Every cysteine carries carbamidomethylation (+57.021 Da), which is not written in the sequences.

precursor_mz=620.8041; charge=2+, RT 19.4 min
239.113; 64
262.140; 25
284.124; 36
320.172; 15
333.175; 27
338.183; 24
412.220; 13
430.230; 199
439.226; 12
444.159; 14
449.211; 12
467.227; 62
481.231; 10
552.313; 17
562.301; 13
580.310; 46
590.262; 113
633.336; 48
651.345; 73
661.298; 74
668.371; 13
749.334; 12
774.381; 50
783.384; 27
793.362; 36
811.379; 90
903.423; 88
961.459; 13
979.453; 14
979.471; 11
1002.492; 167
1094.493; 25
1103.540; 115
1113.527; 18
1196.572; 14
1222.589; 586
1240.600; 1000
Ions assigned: y2 = 262.140; y3 = 333.175; y4 = 430.230; y5 = 590.262; y6 = 661.298; y7 = 774.381; y8 = 903.423; y9 = 1002.492; y10 = 1103.540; b2 = 239.113; b3 = 338.183; b4 = 467.227; b5 = 580.310; b6 = 651.345; b7 = 811.379; b9 = 979.471; b10 = 1094.493; y4-H2O = 412.220; b3-H2O = 320.172; b4-H2O = 449.211; b5-H2O = 562.301; b6-H2O = 633.336; b7-H2O = 793.362; b9-H2O = 961.459; b9-H2O++ = 481.231; a5 = 552.313; a7 = 783.384; precursor = 1240.600; int. PAD = 284.124
ID: HTVELACPADK (0.99)
PTMs: only the fixed ones | Calculated monoisotopic mass: 1239.5918 Da | Mass error: +1.5 ppm | Explained intensity: 78% | From protein: Large ribosomal subunit protein bL25 (rplY, B8GZU9) | Position in protein: 130-140 | Protein's organism: Caulobacter vibrioides | Residues the ladder does not order: none

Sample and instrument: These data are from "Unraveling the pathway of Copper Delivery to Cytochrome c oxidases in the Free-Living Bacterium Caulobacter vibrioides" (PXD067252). The material is from Caulobacter vibrioides NA1000. Enzyme used for proteolysis: trypsin. Acquisition was done on timsTOF Pro.